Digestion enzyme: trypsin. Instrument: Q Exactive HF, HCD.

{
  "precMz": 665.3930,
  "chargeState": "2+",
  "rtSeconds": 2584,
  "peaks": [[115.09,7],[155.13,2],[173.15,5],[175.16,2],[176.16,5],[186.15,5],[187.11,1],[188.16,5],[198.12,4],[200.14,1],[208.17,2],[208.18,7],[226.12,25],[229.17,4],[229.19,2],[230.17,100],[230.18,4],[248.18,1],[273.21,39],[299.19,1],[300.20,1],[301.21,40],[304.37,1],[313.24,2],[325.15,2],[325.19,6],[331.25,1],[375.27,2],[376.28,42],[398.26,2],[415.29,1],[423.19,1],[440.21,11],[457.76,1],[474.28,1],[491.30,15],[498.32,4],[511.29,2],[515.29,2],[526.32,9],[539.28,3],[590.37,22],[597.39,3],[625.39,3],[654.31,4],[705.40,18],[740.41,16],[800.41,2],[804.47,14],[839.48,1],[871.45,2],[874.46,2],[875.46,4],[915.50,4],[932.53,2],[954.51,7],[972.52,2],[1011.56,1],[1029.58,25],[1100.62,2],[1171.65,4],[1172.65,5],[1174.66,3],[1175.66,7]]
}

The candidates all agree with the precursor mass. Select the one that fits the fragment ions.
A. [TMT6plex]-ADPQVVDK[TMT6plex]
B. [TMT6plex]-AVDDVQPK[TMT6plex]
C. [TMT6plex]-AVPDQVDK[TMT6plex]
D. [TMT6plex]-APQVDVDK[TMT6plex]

D - [TMT6plex]-APQVDVDK[TMT6plex].

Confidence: 99%
Assigned peaks:
230.17,intact tag
376.28,y1
301.21,b1
273.21,a1
226.12,internal-PQ
1029.58,y7
590.37,y3
705.40,y4
740.41,b5
491.30,y2
804.47,y5
440.21,internal-PQVD
526.32,b3
954.51,b7
325.19,internal-PQV
198.12,internal-PQ-CO
498.32,a3
654.31,internal-PQVDVD
915.50,y6-NH3
625.39,b4
597.39,a4
539.28,internal-PQVDV
398.26,b2
515.29,y7++
932.53,y6
1011.56,y7-H2O
839.48,b6
457.76,y6-H2O++
474.28,y2-NH3